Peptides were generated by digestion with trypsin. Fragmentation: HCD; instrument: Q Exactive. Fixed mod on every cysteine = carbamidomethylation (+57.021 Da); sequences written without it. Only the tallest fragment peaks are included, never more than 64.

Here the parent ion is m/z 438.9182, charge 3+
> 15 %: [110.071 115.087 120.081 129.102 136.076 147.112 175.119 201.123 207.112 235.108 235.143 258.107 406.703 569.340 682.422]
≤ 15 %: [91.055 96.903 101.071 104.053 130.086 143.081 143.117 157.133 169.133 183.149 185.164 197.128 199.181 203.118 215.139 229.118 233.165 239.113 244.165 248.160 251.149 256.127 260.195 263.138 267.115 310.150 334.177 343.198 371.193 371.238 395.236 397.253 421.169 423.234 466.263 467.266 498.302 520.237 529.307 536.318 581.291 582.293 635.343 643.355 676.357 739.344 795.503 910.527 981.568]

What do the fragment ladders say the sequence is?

The uncharged mass of the precursor at m/z 438.9182 (3+) is 1313.733 Da.

Here is the y series, read from the C-terminus and starting from water plus a proton (19.018):
y1 147.112: +128.094 = K
y2 260.195: +113.083 = L/I
y3 397.253: +137.058 = H
y4 498.302: +101.049 = T
y5 569.340: +71.038 = A
y6 682.422: +113.082 = L/I
y7 795.503: +113.081 = L/I
y? 981.568: +186.065 = a mass that would fit W, or A + D, or E + G
Remaining mass between the last y ion and MH+: 333.17 = a gap of unknown composition

We read the b series from the N-terminus, starting from a proton (1.007):
b2 263.138: +262.131 = a mass that would fit V + Y
b3 334.177: +71.039 = A
b? 520.237: +186.060 = a mass that would fit W, or A + D, or E + G

So far the sequence reads <gap 262.131>A<gap 186.060>LLATHLK, with masses in place of the unread parts. L is written for L/I.

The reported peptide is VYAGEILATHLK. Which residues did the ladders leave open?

VY weighs 262.132, for the gap of 262.131.
GE weighs 186.064, for the gap of 186.060.
Calculated mass 1313.734 Da; observed 1313.733 Da.

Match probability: 0.99
Annotation:
mz,ion
147.112,y1
260.195,y2
397.253,y3
498.302,y4
569.340,y5
682.422,y6
795.503,y7
981.568,y9
263.138,b2
334.177,b3
520.237,b5
129.102,y1-18
130.086,y1-17
235.143,a2
207.112,YA-28 internal
235.108,YA internal
239.113,TH internal
251.149,HL internal
258.107,AGE internal
310.150,ATH internal
371.193,AGEI internal
421.169,YAGE internal
423.234,LATH internal
110.071,imm. H
136.076,imm. Y